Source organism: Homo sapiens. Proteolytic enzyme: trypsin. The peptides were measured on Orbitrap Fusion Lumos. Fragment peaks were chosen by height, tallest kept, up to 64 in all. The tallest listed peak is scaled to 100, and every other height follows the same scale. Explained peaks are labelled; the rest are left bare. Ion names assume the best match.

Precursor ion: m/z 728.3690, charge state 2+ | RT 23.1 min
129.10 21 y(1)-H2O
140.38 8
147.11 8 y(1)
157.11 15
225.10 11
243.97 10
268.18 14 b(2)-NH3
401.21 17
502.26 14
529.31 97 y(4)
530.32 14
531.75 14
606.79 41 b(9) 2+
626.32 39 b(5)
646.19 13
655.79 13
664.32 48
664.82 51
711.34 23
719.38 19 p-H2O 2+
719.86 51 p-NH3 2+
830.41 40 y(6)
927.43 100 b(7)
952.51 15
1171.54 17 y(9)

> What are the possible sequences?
{"RKPEDWDERPK": "99%"}

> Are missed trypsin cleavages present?
n = 1; after R1.